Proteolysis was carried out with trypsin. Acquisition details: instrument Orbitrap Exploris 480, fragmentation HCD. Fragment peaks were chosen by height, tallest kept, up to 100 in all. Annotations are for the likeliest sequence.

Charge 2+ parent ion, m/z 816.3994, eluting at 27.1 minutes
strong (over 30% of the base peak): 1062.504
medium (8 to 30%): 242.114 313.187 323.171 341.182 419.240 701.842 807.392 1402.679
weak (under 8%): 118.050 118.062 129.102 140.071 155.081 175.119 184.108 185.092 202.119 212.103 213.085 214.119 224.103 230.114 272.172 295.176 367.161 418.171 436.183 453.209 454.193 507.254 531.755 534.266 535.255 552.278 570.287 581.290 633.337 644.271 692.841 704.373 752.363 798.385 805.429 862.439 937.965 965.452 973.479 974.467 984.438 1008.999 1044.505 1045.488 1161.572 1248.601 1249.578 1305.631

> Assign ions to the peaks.
175.119 -> y1, 272.172 -> y2, 419.240 -> y3, 534.266 -> y4, 633.337 -> y5, 704.373 -> y6, 862.439 -> y8, 965.452 -> y9, 1062.504 -> y10, 531.755 -> y10(2+), 1161.572 -> y11, 581.290 -> y11(2+), 1248.601 -> y12, 1305.631 -> y13, 1402.679 -> y14, 701.842 -> y14(2+), 752.363 -> y15(2+), 230.114 -> b2, 570.287 -> b6, 692.841 -> y14-H2O(2+), 212.103 -> b2-H2O, 213.085 -> b2-NH3, 367.161 -> b4-NH3, 453.209 -> b5-H2O, 454.193 -> b5-NH3, 552.278 -> b6-H2O, 202.119 -> a2, 807.392 -> parent-H2O(2+), 155.081 -> int. PG, 224.103 -> int. PGS-H2O, 242.114 -> int. PGS, 341.182 -> int. PGSV

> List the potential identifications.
{"QTPGSVPCGTAVDFPR": "confident, 99%"}

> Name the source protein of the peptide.
Beta-hexosaminidase Amuc_2136 (Amuc_2136, B2UPR7), residues 216 to 231.

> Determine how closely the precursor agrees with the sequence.
Theory gives m/z 816.3959; the error is then +4.2 ppm.

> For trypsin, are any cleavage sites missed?
None were missed.